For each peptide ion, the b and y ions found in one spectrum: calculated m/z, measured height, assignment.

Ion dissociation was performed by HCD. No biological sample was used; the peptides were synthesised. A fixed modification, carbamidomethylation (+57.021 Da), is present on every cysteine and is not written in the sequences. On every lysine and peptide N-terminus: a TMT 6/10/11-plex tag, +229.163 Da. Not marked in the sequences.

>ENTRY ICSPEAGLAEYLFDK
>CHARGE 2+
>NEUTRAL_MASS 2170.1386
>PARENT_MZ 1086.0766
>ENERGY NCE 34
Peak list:
1. 343.2543;40 "b1"
2. 376.2757;100 "y1"
3. 491.3027;21 "y2"
4. 503.2849;35 "b2"
5. 590.3170;40 "b3"
6. 638.3711;24 "y3"
7. 751.4551;16 "y4"
8. 791.4218;3 "y12^2+"
9. 816.4123;22 "b5"
10. 887.4494;18 "b6"
11. 914.5185;18 "y5"
12. 914.9531;1 "y14^2+"
13. 944.4709;17 "b7"
14. 1043.5610;11 "y6"
15. 1057.5549;17 "b8"
16. 1114.5981;16 "y7"
17. 1128.5920;11 "b9"
18. 1227.6823;5 "y8"
19. 1257.6346;17 "b10"
20. 1284.7037;12 "y9"
21. 1355.7408;11 "y10"
22. 1420.6980;10 "b11"
23. 1484.7834;2 "y11"
24. 1533.7821;6 "b12"
25. 1581.8362;15 "y12"
26. 1668.8682;6 "y13"
27. 1680.8505;4 "b13"
28. 1795.8774;10 "b14"
29. 1828.8989;6 "y14"
$$$$

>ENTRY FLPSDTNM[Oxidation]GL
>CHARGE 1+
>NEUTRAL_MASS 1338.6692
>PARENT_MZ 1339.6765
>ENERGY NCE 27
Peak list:
1. 377.2386;25 "b1"
2. 490.3227;90 "b2"
3. 674.4075;12 "b4"
4. 789.4344;100 "b5"
5. 850.3611;62 "y8"
6. 890.4821;20 "b6"
7. 963.4452;27 "y9"
8. 1004.5250;24 "b7"
9. 1151.5604;15 "b8"
$$$$

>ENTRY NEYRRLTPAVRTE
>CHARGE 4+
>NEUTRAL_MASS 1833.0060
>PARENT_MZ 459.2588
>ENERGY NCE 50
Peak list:
1. 148.0604;26 "y1"
2. 249.1081;24 "y2"
3. 316.8453;16 "b5^3+"
4. 336.6874;4 "y6^2+"
5. 344.2131;100 "b1"
6. 388.2225;3 "b7^3+"
7. 396.7137;27 "b4^2+"
8. 405.2092;35 "y3"
9. 420.5735;10 "b8^3+"
10. 444.2525;11 "b9^3+"
11. 473.2557;96 "b2"
12. 474.7643;7 "b5^2+"
13. 504.2776;47 "y4"
14. 529.3090;4 "b11^3+"
15. 575.3148;69 "y5"
16. 630.3565;12 "b8^2+"
17. 636.3190;19 "b3"
18. 665.8751;4 "b9^2+"
19. 672.3675;48 "y6"
20. 773.4152;4 "y7"
21. 792.4202;13 "b4"
$$$$

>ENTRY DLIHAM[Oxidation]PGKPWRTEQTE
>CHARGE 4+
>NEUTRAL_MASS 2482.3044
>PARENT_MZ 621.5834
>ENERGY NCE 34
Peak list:
1. 148.0604;7 "y1"
2. 249.1081;7 "y2"
3. 345.1971;22 "b1"
4. 354.7157;91 "b4^2+"
5. 390.2343;46 "b5^2+"
6. 458.2812;38 "b2"
7. 463.7520;24 "b6^2+"
8. 479.9478;5 "b9^3+"
9. 519.9456;3 "y11^3+"
10. 571.3653;92 "b3"
11. 574.3251;3 "b11^3+"
12. 638.3228;5 "y14^3+"
13. 702.3777;3 "y9^2+"
14. 708.4242;11 "b4"
15. 713.7121;1 "y16^3+"
16. 730.8884;8 "y10^2+"
17. 745.7418;1 "b15^3+"
18. 779.4148;100 "y11^2+"
19. 852.9325;8 "y12^2+"
20. 888.4510;8 "y13^2+"
21. 926.4967;1 "b6"
22. 1046.4901;11 "y8"
$$$$

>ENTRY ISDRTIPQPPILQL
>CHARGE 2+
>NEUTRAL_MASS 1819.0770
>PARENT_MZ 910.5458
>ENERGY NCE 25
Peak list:
1. 260.1605;4 "y2"
2. 343.2543;9 "b1"
3. 373.2445;5 "y3"
4. 545.3132;19 "b3"
5. 570.8323;9 "b8^2+"
6. 583.3813;13 "y5"
7. 619.3588;15 "b9^2+"
8. 667.8851;7 "b10^2+"
9. 680.4341;68 "y6"
10. 701.4144;4 "b4"
11. 724.4271;43 "b11^2+"
12. 780.9692;63 "b12^2+"
13. 844.9985;100 "b13^2+"
14. 905.5455;24 "y8"
15. 915.5461;28 "b6"
16. 1140.6575;44 "b8"
17. 1275.7783;14 "y11"
18. 1447.8470;9 "b11"
19. 1477.8373;4 "y13"
20. 1560.9312;5 "b12"
$$$$

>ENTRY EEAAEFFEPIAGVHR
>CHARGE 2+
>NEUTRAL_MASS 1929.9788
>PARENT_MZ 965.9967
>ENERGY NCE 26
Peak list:
1. 175.1190;100 "y1"
2. 312.1779;16 "y2"
3. 359.2128;50 "b1"
4. 411.2463;5 "y3"
5. 468.2677;18 "y4"
6. 488.2554;73 "b2"
7. 539.3049;15 "y5"
8. 559.2925;49 "b3"
9. 630.3297;40 "b4"
10. 749.4417;98 "y7"
11. 759.3722;57 "b5"
12. 878.4843;20 "y8"
13. 906.4406;21 "b6"
14. 1025.5527;17 "y9"
15. 1053.5090;16 "b7"
16. 1172.6211;12 "y10"
17. 1182.5516;29 "b8"
18. 1301.6637;5 "y11"
$$$$

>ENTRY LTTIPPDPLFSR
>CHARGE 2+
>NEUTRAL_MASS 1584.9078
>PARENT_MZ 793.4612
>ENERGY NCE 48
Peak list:
1. 175.1190;28 "y1"
2. 262.1510;8 "y2"
3. 343.2543;41 "b1"
4. 409.2194;8 "y3"
5. 444.3019;44 "b2"
6. 522.3035;2 "y4"
7. 545.3496;43 "b3"
8. 619.3562;100 "y5"
9. 658.4337;17 "b4"
10. 928.4887;2 "y8"
11. 967.5662;2 "b7"
$$$$

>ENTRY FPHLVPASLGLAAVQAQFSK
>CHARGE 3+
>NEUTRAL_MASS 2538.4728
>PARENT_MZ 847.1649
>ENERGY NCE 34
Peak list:
1. 306.1788;7 "b3^2+"
2. 362.7208;11 "b4^2+"
3. 376.2757;20 "y1"
4. 377.2386;6 "b1"
5. 412.2550;20 "b5^2+"
6. 460.7814;3 "b6^2+"
7. 463.3078;41 "y2"
8. 469.2689;3 "y6^2+"
9. 496.3000;9 "b7^2+"
10. 539.8160;11 "b8^2+"
11. 554.3217;1 "y8^2+"
12. 596.3580;8 "b9^2+"
13. 610.3762;51 "y3"
14. 624.8687;100 "b10^2+"
15. 681.4108;77 "b11^2+"
16. 716.9293;99 "b12^2+"
17. 724.4344;19 "b4"
18. 738.4348;41 "y4"
19. 752.4479;60 "b13^2+"
20. 801.9821;12 "b14^2+"
21. 809.4719;52 "y5"
22. 810.4695;16 "y14^2+"
23. 823.5027;79 "b5"
24. 858.9959;2 "y15^2+"
25. 866.0114;7 "b15^2+"
26. 901.5300;8 "b16^2+"
27. 908.5302;2 "y16^2+"
28. 937.5305;43 "y6"
29. 965.5592;2 "b17^2+"
30. 991.5927;4 "b7"
31. 1036.5989;20 "y7"
32. 1078.6246;2 "b8"
33. 1107.6360;17 "y8"
34. 1178.6731;10 "y9"
35. 1191.7087;4 "b9"
36. 1248.7302;4 "b10"
37. 1348.7786;3 "y11"
38. 1361.8143;3 "b11"
39. 1432.8514;2 "b12"
40. 1503.8885;3 "b13"
41. 1602.9569;2 "b14"
$$$$

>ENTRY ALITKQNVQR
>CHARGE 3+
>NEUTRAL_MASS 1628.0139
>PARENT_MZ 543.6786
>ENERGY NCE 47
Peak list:
1. 175.1190;100 "y1"
2. 301.2073;57 "b1"
3. 303.1775;10 "y2"
4. 402.2459;9 "y3"
5. 414.2914;73 "b2"
6. 493.3441;23 "b5^2+"
7. 516.2889;10 "y4"
8. 527.3754;31 "b3"
9. 551.8301;3 "y7^2+"
10. 557.3734;11 "b6^2+"
11. 608.3722;4 "y8^2+"
12. 614.3949;23 "b7^2+"
13. 628.4232;17 "b4"
14. 644.3475;8 "y5"
15. 664.9142;4 "y9^2+"
16. 1102.6531;6 "y7"
$$$$

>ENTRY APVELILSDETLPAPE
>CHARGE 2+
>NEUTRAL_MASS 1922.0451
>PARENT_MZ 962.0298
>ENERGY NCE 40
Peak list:
1. 148.0604;1 "y1"
2. 245.1132;100 "y2"
3. 301.2073;14 "b1"
4. 316.1503;5 "y3"
5. 398.2601;2 "b2"
6. 413.2031;4 "y4"
7. 497.3285;4 "b3"
8. 626.3711;25 "b4"
9. 739.4551;29 "b5"
10. 852.5392;16 "b6"
11. 965.6233;5 "b7"
12. 1052.6553;1 "b8"
13. 1167.6823;2 "b9"
14. 1296.7249;1 "b10"
$$$$

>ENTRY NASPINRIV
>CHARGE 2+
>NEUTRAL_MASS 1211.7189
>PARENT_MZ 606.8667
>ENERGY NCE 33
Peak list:
1. 118.0863;1 "y1"
2. 231.1703;7 "y2"
3. 344.2131;24 "b1"
4. 415.2502;22 "b2"
5. 491.7852;100 "b7^2+"
6. 502.2823;48 "b3"
7. 548.3273;30 "b8^2+"
8. 614.3984;1 "y5"
9. 711.4512;18 "y6"
10. 712.4191;29 "b5"
11. 798.4832;17 "y7"
12. 826.4620;7 "b6"
13. 869.5203;14 "y8"
$$$$